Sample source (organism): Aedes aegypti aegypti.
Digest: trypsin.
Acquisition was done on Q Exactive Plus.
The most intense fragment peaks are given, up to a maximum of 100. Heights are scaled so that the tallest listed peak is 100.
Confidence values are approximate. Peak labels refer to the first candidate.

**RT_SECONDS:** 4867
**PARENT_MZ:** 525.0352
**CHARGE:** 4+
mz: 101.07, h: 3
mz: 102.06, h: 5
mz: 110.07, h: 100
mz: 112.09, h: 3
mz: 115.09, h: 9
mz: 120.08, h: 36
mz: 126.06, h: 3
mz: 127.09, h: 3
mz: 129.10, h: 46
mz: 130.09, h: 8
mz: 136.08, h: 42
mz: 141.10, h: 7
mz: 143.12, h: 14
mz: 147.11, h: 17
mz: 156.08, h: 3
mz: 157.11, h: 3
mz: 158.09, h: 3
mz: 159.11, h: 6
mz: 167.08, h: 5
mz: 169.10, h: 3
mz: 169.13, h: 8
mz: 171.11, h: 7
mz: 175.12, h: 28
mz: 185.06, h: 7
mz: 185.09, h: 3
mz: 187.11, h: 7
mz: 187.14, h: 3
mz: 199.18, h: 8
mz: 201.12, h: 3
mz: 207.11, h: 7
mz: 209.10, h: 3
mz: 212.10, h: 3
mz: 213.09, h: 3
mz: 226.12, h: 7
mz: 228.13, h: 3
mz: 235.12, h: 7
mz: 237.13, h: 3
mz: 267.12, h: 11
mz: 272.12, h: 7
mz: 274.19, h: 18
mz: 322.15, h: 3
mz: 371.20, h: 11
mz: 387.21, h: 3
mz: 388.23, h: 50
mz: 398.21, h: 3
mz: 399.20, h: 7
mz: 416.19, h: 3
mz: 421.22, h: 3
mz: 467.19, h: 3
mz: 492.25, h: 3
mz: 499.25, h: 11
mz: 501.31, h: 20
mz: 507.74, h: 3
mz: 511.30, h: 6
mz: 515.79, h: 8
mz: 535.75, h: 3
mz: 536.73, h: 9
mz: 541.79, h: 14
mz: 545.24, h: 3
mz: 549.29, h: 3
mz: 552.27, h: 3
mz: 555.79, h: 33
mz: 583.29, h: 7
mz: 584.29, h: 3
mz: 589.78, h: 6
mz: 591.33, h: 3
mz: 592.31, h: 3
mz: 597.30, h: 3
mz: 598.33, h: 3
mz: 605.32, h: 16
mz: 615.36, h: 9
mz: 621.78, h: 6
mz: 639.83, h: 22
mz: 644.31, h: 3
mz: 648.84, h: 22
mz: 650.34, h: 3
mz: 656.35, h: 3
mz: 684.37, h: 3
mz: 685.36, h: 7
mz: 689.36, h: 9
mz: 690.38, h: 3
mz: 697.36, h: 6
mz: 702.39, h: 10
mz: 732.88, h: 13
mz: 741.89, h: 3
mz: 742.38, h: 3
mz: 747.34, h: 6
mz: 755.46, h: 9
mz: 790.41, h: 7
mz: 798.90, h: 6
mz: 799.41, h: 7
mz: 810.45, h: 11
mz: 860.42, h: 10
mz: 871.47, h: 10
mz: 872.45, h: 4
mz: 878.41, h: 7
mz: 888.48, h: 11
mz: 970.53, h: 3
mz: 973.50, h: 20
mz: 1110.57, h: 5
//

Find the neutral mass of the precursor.
The value is 2096.112 Da, the product of (m/z − 1.00728) and 4.

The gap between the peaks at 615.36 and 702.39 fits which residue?
Delta = 87.03; match: serine (S) (residue mass 87.03).

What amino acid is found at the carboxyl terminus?
That is arginine (R).

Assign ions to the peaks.
175.12 [y1 +R], 274.19 [y2 +V], 388.23 [y3 +N], 501.31 [y4 +L], 615.36 [y5 +N], 702.39 [y6 +S], 888.48 [y8 +SV], 810.45 [b7], 973.50 [b8 +Y], 1110.57 [b9 +H], 555.79 [b9^2+], 605.32 [b10^2+ +V], 648.84 [b11^2+ +S], 741.89 [b13^2+ +VS], 798.90 [b14^2+ +N], 157.11 [y1-H2O], 158.09 [y1-NH3], 371.20 [y3-NH3], 598.33 [y5-NH3], 684.37 [y6-H2O], 685.36 [y6-NH3], 871.47 [y8-NH3], 970.53 [y9-NH3], 639.83 [b11-H2O^2+], 689.36 [b12-H2O^2+], 732.88 [b13-H2O^2+], 790.41 [b14-NH3^2+], 199.18 [a2], 159.11 [int. VS-CO], 169.10 [int. VS-H2O], 187.11 [int. VS], 212.10 [int. PN], 228.13 [int. NL], 237.13 [int. HV], 102.06 [immonium E], 110.07 [immonium H], 112.09 [immonium R-NH3], 136.08 [immonium Y]

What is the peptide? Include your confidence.
LLRPNSEYHVSVSNLNVR (99%)

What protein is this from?
CD109 antigen (5570819, A0A6I8THN6), residues 38 to 55; it is shared, with other genes numbering 1.

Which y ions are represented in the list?
y1, y2, y3, y4, y5, y6 and y8.

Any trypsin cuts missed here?
Zero missed sites.

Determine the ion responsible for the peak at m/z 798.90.
The ion observed at m/z 798.90 is b14^2+. It represents the first 14 residues (LLRPNSEYHVSVSN), charge 2+.